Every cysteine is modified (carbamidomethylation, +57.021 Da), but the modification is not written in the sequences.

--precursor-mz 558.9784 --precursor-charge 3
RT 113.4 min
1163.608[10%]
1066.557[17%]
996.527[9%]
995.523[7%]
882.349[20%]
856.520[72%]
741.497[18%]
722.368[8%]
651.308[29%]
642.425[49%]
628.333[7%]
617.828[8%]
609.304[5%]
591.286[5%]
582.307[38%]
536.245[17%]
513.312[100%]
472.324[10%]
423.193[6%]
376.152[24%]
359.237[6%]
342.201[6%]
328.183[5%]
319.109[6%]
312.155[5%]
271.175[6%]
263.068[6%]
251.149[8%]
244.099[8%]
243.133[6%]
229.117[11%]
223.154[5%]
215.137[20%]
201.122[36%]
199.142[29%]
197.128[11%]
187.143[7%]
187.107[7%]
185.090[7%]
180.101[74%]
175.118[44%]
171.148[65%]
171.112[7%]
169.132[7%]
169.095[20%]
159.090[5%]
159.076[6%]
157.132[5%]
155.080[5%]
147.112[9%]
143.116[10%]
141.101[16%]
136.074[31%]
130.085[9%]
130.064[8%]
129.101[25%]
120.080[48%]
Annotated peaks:
- 175.118: y1
- 513.312: y4
- 628.333: y5
- 995.523: y8
- 1066.557: y9
- 1163.608: y10
- 582.307: y10(2+)
- 617.828: y11(2+)
- 199.142: b2
- 328.183: b3
- 271.175: y2-17
- 609.304: y11-17(2+)
- 171.148: a2
- 342.201: internal VEI
- 423.193: internal PATH[Oxidation]
- 651.308: internal PATH[Oxidation]LD
Candidates:
1. VVEIAPATH[Oxidation]LDPQLR (prob. 0.70)
2. other (prob. 0.30)
Measured neutral mass: 1673.913 Da

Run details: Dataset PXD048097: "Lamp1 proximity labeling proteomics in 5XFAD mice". Species of origin: Mus musculus. Protease used: trypsin. The spectra come from Q Exactive, and fragmentation was by HCD.